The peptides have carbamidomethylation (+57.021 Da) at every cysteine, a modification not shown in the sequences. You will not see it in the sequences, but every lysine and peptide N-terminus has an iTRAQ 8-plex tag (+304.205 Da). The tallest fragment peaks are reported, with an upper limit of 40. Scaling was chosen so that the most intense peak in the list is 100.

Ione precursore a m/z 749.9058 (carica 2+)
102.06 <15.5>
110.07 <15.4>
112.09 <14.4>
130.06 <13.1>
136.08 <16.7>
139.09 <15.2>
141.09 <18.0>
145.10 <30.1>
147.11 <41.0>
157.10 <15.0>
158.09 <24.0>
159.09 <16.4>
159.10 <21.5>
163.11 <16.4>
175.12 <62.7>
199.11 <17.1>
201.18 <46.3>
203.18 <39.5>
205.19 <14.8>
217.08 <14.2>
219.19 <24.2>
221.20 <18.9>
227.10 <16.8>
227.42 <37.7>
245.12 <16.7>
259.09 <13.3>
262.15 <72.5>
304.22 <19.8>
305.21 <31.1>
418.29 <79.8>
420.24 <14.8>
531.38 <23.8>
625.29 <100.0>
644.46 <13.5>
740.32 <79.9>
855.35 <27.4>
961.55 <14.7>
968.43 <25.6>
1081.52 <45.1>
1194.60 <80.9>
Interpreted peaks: {"imm E": 102.06, "imm R-NH3": 112.09, "y1-NH3": 158.09, "y1": 175.12, "internal ES": 217.08, "y2-NH3": 245.12, "y2": 262.15, "b1": 418.29, "b2": 531.38, "y5": 625.29, "b3": 644.46, "y6": 740.32, "y7": 855.35, "b6": 961.55, "y8": 968.43, "y9": 1081.52}
Peptide candidates:
1. LLLDDSFESR (prob. 99%)
Mods: only the fixed ones
Molecular formula: C59[13C]7H107N16[15N]O22
Precursor mass error: -0.8 ppm
Matched intensity: 51%
Backbone bonds with an ion: 8 of 9
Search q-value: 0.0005
Residues the ladder does not order: F7-E8

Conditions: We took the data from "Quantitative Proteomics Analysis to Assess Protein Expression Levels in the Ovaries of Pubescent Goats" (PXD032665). Organism(s): Capra hircus. Experimental condition: strain: Anhui white goat; material: ovary; itraq mix: prepubertal and pubertal ovaries. Digest: trypsin. Run on Q Exactive HF.